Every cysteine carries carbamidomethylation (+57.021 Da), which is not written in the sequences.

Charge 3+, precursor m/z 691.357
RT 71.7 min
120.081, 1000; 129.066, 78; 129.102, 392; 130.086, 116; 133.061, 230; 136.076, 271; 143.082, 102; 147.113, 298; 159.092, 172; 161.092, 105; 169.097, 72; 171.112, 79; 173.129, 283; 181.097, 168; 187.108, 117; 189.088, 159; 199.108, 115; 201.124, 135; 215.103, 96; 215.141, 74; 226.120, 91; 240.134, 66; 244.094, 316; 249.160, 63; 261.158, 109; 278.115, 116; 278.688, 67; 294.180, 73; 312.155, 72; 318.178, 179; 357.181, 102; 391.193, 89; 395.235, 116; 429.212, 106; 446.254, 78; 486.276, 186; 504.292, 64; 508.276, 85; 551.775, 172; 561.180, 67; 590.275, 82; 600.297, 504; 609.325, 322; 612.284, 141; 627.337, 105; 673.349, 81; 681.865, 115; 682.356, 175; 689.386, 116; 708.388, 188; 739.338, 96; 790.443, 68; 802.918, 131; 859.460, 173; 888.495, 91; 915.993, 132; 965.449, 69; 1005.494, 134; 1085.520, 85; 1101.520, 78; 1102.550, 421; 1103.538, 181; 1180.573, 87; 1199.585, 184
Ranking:
- (+26.02)-STPTLTVFPPSTEELQGNK (fair, 75%)
Measured neutral mass: 2071.049 Da
Fragment ions: 120.08 -> imm(F), 129.10 -> y1-H2O, 130.09 -> y1-NH3, 147.11 -> y1, 161.09 -> int(ST-CO), 171.11 -> int(TP-CO), 173.13 -> int(TV-CO), 181.10 -> int(TP-H2O), 187.11 -> a2, 189.09 -> int(ST), 199.11 -> int(TP), 201.12 -> int(TV), 215.10 -> b2, 215.14 -> int(TL), 261.16 -> y2, 312.16 -> b3, 318.18 -> y3, 429.21 -> y4-NH3, 508.28 -> b5-H2O, 551.78 -> y10++, 600.30 -> y11++, 609.33 -> b6-H2O, 627.34 -> b6, 708.39 -> b7-H2O, 1005.49 -> y9, 1085.52 -> y10-NH3, 1102.55 -> y10, 1199.59 -> y11

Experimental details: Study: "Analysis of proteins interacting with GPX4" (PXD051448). Sampled organism(s): Homo sapiens. Experimental condition: strain: HEK293T; material: cell lysate; genotype: empty vector; extract: anti-Flag immunoprecipitation. The protease used was trypsin. Fragmentation: HCD; instrument: LTQ Orbitrap.